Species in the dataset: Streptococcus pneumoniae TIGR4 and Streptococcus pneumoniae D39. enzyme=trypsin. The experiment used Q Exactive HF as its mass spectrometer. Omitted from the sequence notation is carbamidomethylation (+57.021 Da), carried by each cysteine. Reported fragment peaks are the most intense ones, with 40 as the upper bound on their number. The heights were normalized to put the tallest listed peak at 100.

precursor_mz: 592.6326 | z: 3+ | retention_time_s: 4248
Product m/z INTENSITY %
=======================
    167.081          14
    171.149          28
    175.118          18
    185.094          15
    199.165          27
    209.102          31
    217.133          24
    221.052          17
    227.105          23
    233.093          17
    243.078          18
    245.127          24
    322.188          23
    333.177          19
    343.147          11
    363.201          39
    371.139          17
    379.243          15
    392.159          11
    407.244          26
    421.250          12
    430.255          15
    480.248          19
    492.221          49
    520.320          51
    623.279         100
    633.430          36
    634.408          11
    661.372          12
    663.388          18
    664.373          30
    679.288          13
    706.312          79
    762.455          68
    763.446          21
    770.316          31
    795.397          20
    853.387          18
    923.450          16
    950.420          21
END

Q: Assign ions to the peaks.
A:
ion	m/z
y5	623.279
b7	762.455
b5	520.320
y3	363.201
y6	770.316
a2	171.149
b4	407.244
y2-NH3	245.127
AHL internal	322.188
y7-CH4SO	853.387
y1	175.118
a4	379.243
b8 2+	430.255
b8-H2O 2+	421.250

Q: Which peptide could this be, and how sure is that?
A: VVAHLIEPFM(+15.99)METSR
Posterior probability: 0.98